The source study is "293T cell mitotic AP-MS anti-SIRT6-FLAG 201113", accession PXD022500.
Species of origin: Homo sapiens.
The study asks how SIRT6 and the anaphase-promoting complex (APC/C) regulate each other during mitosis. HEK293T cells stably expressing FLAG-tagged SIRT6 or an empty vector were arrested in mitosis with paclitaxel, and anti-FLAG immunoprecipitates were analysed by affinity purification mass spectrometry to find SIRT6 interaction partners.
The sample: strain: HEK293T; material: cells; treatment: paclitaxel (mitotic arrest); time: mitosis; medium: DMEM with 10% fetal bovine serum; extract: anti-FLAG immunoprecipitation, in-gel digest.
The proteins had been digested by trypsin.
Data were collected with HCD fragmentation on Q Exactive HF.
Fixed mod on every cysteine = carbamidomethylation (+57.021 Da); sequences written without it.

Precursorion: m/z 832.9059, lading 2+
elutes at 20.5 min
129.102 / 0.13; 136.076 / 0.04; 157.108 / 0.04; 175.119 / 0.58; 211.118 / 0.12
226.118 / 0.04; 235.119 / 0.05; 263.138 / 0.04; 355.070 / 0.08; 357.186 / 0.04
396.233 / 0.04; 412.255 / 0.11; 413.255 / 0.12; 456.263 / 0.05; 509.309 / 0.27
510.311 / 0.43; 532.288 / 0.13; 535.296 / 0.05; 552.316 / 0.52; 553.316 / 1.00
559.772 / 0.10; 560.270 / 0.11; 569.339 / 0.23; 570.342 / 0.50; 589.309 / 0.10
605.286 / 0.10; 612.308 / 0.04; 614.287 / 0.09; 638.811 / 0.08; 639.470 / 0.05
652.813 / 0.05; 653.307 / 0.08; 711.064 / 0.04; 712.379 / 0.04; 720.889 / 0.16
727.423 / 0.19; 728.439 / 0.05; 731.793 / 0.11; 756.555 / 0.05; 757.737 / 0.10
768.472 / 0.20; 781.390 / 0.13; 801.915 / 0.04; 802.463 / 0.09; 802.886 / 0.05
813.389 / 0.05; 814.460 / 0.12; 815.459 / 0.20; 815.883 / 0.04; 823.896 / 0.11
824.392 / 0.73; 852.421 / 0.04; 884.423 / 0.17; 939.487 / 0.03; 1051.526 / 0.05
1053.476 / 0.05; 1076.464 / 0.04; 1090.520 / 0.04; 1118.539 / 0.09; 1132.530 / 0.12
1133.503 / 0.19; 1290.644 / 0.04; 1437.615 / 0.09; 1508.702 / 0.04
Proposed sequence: RAEQEAQAPHWWR (99%)
Mods: none; Backbone bonds with an ion: 8 of 12; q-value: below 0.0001; Observed mass: 1663.797 Da
Peak annotations:
824.392,prec-NH3²⁺
175.119,y(1)
884.423,b(8)
781.390,y(5)
211.118,b(2)-NH3
560.270,b(10)²⁺ iso1
823.896,prec-H2O²⁺
559.772,b(10)²⁺
1118.539,b(10)
614.287,b(5)
813.389,b(7)
652.813,b(11)²⁺
1051.526,y(8)
357.186,b(3)
157.108,y(1)-H2O
1508.702,y(12)
852.421,y(6)